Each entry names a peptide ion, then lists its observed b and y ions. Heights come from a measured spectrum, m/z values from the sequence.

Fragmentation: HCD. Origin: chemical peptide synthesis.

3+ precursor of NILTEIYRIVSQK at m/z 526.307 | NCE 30
147.113,5 y1
228.134,16 b2
341.218,3 b3
362.203,8 y3
447.264,3 y7^2
461.272,1 y4
503.806,7 y8^2
568.327,9 y9^2
574.356,1 y5
618.851,38 y10^2
675.393,100 y11^2
730.457,1 y6
731.935,2 y12^2
893.520,4 y7
1006.604,3 y8
1135.647,2 y9

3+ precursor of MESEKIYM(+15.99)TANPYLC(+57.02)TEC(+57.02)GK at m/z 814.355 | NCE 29
147.113,4 y1
204.134,6 y2
261.090,41 b2
348.122,5 b3
364.165,17 y3
377.647,2 y6^2
477.165,5 b4
493.208,9 y4
514.725,8 b8^2
515.720,2 y8^2
564.247,73 y9^2
565.249,25 b9^2
594.255,19 y5
600.767,5 b10^2
605.260,10 b5
621.268,9 y10^2
657.789,8 b11^2
706.315,5 b12^2
718.344,13 b6
754.286,59 y6
867.370,62 y7
881.407,9 b7
1028.443,8 b8
1030.433,31 y8
1039.449,2 b17^2
1090.987,5 y18^2
1127.486,100 y9
1129.490,23 b9
1155.508,3 y19^2
1200.527,8 b10
1241.529,32 y10
1312.566,2 y11
1314.570,21 b11

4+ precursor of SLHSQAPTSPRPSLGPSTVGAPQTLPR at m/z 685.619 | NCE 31
175.119,3 y1
201.123,3 b2
272.172,10 y2
338.182,12 b3
356.211,61 y6^2
361.185,1 b7^2
385.256,4 y3
391.730,4 y7^2
425.214,5 b4
455.225,2 b9^2
469.775,1 y9^2
486.303,15 y4
506.267,1 b15^3
538.618,2 b16^3
553.273,8 b5
581.802,3 b11^2
614.362,9 y5
624.310,22 b6
630.328,2 b12^2
653.341,1 b20^3
673.844,3 b13^2
711.415,100 y6
730.386,12 b14^2
758.897,59 b15^2
782.452,10 y7
807.423,1 b16^2
822.410,3 b8
839.473,85 y8
850.939,13 b17^2
901.463,22 b18^2
909.442,2 b9
938.542,9 y9
950.997,2 b19^2
979.508,13 b20^2
1015.027,10 b21^2
1039.589,2 y10
1126.621,1 y11
1162.596,2 b11

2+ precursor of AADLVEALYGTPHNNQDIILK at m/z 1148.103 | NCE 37
143.081,11 b2
147.113,12 y1
258.108,100 b3
260.197,20 y2
371.193,38 b4
373.281,6 y3
470.261,15 b5
486.365,6 y4
596.328,2 y10^2
599.304,18 b6
670.341,15 b7
729.451,3 y6
783.425,4 b8
843.493,5 y7
957.536,8 y8
1094.595,6 y9
1191.648,27 y10
1292.696,2 y11
1349.717,9 y12
1512.781,8 y13
1625.865,2 y14
1825.944,2 y16

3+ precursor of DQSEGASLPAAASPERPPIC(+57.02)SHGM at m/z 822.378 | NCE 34
150.058,10 y1
244.093,64 b2
331.125,17 b3
344.139,17 y3
591.201,7 y5
640.797,10 y11^2
684.313,11 y12^2
719.832,6 y13^2
755.350,8 y14^2
790.869,10 y15^2
839.395,100 y16^2
895.937,11 y17^2
898.391,17 y8
939.453,14 y18^2
974.972,8 y19^2
1003.483,12 y20^2
1280.587,26 y11
1367.620,15 y12
1438.657,6 y13

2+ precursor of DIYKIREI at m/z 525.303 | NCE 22
132.102,15 y1
229.118,31 b2
392.182,9 b3
411.248,100 y6^2
417.246,11 y3
459.756,17 b7^2
467.790,28 y7^2
530.330,37 y4
658.425,40 y5
821.488,53 y6

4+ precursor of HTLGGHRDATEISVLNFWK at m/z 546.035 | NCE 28
147.113,13 y1
239.114,11 b2
333.192,11 y2
349.509,3 b10^3
352.198,2 b3
354.197,3 y5^2
392.523,18 b11^3
403.732,2 y6^2
430.218,3 b12^3
459.229,13 b13^3
480.261,16 y3
523.760,12 b10^2
588.281,100 b11^2
594.303,34 y4
644.823,27 b12^2
648.343,3 y17^3
688.339,29 b13^2
707.388,59 y5
737.873,8 b14^2
806.456,18 y6
851.437,7 b16^2
893.488,31 y7

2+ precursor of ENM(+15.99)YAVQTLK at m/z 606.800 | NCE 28
147.113,19 y1
244.093,13 b2
260.197,13 y2
361.245,29 y3
391.128,17 b3
411.740,1 y7^2
485.257,23 y8^2
489.303,53 y4
542.279,8 y9^2
554.192,2 b4
588.372,73 y5
625.229,3 b5
659.409,100 y6
724.297,1 b6
822.472,81 y7
969.507,22 y8

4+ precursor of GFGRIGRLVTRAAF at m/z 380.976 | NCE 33
166.086,15 y1
205.097,2 b2
237.123,2 y2
372.717,2 b7^2
405.247,7 b11^3
428.926,1 b12^3
429.259,1 b8^2
439.602,100 y12^3
488.625,19 y13^3
495.796,7 y9^2
552.338,12 y10^2
565.309,8 y5
664.378,4 y6
777.462,3 y7

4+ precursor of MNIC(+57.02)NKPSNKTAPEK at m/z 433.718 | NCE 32
147.113,93 y1
246.091,31 b2
273.150,11 y5^2
276.155,16 y2
373.208,100 y3
394.219,8 y7^2
429.702,7 b7^2
444.245,50 y4
458.566,15 y12^3
486.261,40 y9^2
496.261,20 y13^3
534.275,12 y14^3
545.293,38 y5
550.309,20 y10^2
594.287,11 b10^2
607.330,17 y11^2
673.388,11 y6
687.346,87 y12^2
787.431,7 y7
971.516,57 y9

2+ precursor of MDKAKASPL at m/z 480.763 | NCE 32
132.102,2 y1
229.155,100 y2
247.075,14 b2
316.187,9 y3
323.173,4 b6^2
357.729,15 y7^2
366.689,2 b7^2
415.243,17 y8^2
446.207,13 b4
515.319,11 y5
574.302,4 b5
586.356,36 y6
645.339,8 b6
732.371,23 b7
829.478,23 y8

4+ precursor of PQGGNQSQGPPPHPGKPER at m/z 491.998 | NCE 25
175.119,2 y1
226.119,3 b2
340.162,2 b4
342.195,6 y6^2
371.205,10 y10^3
390.212,2 y11^3
401.214,1 y3
410.725,1 y7^2
432.898,2 y12^3
454.204,8 b5
459.251,4 y8^2
461.909,1 y13^3
507.778,24 y9^2
556.304,47 y10^2
580.624,1 y17^3
582.263,18 b6
584.815,100 y11^2
648.844,24 y12^2
669.295,4 b7
683.383,7 y6
692.360,12 y13^2
797.354,1 b8
854.375,2 b9
917.495,4 y8
1014.548,2 y9

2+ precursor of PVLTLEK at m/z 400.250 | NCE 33
147.113,68 y1
197.128,80 b2
276.155,32 y2
310.213,29 b3
389.239,26 y3
411.260,16 b4
490.287,46 y4
603.371,100 y5
702.440,53 y6